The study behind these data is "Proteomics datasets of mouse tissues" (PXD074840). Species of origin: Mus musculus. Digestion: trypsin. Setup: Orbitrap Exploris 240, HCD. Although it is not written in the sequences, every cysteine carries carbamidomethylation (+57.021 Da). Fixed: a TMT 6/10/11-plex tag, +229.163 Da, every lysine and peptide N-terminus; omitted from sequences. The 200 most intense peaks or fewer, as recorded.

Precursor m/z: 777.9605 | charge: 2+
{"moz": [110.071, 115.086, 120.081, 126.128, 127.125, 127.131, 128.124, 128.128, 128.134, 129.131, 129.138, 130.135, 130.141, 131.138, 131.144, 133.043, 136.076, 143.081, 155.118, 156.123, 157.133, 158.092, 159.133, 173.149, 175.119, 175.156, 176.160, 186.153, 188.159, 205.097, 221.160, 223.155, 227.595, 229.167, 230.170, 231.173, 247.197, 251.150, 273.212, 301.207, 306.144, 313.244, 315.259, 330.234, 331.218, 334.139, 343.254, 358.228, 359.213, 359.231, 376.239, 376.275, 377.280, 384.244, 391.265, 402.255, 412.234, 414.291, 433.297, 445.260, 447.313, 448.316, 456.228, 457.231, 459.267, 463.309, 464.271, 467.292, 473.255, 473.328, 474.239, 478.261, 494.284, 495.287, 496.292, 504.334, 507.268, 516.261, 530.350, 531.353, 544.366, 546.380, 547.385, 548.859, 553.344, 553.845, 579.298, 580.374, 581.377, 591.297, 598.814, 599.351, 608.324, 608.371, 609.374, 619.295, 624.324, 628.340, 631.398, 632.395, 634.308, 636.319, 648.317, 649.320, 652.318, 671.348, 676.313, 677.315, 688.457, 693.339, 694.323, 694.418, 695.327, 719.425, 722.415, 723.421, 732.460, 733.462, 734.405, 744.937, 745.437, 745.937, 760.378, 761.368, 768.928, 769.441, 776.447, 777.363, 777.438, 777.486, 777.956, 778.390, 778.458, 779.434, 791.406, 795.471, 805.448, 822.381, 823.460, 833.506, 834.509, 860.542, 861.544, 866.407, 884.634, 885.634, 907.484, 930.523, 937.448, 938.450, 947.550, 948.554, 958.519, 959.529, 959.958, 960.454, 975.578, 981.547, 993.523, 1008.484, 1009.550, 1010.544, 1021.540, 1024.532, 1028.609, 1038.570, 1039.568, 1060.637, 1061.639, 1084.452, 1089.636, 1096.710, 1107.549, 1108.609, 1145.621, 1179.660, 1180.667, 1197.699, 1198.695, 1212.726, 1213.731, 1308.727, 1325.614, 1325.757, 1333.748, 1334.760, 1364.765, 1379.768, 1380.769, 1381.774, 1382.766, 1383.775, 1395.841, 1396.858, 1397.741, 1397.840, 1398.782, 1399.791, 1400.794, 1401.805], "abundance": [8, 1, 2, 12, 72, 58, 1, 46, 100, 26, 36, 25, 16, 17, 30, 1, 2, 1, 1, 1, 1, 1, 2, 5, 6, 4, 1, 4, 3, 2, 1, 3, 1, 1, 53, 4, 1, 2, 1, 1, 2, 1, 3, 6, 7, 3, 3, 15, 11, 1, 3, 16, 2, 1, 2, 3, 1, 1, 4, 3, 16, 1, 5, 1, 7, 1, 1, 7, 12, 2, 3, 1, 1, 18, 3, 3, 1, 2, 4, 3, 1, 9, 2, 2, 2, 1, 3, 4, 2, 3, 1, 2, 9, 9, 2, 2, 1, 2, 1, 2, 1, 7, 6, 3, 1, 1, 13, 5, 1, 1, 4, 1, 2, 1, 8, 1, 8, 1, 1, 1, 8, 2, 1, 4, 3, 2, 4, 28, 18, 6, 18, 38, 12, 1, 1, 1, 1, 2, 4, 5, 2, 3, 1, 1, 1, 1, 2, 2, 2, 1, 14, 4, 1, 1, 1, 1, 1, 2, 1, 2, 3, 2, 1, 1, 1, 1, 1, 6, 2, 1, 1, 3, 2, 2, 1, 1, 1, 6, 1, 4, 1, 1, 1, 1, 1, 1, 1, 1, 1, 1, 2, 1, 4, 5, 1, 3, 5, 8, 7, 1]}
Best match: QHINTWVAK
Match confidence: 99%
Close rivals: -
Formula: C66[13C]8H117N17[15N]2O17; Theoretical neutral mass: 1553.9084 Da; Matched intensity: 63%
Peaks accounted for:
376.275 y1
447.313 y2
546.380 y3
732.460 y4
833.506 y5
947.550 y6
1060.637 y7
1197.699 y8
599.351 y8^2
358.228 b1
495.287 b2
608.371 b3
722.415 b4
823.460 b5
412.234 b5^2
1009.550 b6
1108.609 b7
930.523 y6-NH3
478.261 b2-NH3
805.448 b5-H2O
330.234 a1
467.292 a2
580.374 a3
694.418 a4
795.471 a5
981.547 a6
769.441 prec-NH3^2
777.956 prec^2
110.071 imm(H)
230.170 tag ion
126.128 tag reporter
127.125 tag reporter
127.131 tag reporter
128.124 tag reporter
128.128 tag reporter
128.134 tag reporter
129.131 tag reporter
129.138 tag reporter
130.135 tag reporter
130.141 tag reporter
131.138 tag reporter
131.144 tag reporter
231.173 tag ion 13C
359.231 b1 13C
377.280 y1 13C
448.316 y2 13C
496.292 b2 13C
547.385 y3 13C
581.377 a3 13C
609.374 b3 13C
723.421 b4 13C
733.462 y4 13C
778.458 prec^2 13C
834.509 y5 13C
948.554 y6 13C
1061.639 y7 13C
1198.695 y8 13C